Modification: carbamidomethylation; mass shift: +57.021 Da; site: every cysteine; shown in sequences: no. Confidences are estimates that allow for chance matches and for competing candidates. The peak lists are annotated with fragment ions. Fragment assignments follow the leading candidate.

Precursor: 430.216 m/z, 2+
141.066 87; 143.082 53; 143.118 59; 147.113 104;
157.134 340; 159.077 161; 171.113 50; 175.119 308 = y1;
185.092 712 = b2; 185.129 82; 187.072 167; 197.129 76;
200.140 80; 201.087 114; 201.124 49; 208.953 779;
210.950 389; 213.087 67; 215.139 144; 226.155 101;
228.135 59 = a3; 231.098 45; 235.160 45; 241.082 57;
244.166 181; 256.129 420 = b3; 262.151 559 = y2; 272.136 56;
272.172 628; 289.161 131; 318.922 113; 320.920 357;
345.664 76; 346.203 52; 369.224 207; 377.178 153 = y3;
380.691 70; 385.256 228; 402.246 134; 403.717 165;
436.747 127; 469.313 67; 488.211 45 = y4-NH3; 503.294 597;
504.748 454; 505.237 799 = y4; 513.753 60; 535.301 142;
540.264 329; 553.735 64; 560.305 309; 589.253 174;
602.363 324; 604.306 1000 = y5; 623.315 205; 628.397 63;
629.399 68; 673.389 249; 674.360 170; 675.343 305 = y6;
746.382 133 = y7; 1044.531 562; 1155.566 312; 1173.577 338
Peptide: [Acetyl]-AAAVQDSR
Confidence in the match: almost certain
Other candidates: -
PTMs: acetylation on the N-terminus
Chemical formula: C34H58N12O14
Calculated monoisotopic mass: 858.4195 Da
Cleavages seen: 7 of 7
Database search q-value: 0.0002
Measured neutral mass: 858.417 Da

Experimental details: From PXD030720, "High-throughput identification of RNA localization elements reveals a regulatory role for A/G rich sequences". Sample origin: Mus musculus. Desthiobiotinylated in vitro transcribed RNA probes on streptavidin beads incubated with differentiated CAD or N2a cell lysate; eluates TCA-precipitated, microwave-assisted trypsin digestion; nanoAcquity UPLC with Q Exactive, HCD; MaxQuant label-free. Sample conditions: material: RNA pull-down eluate from differentiated neuronal cell lysate; extract: desthiobiotinylated RNA affinity purification. Digested with trypsin. These spectra were measured on Q Exactive HF. Fragment m/z values are singly charged equivalents where a charge could be assigned, and as recorded otherwise.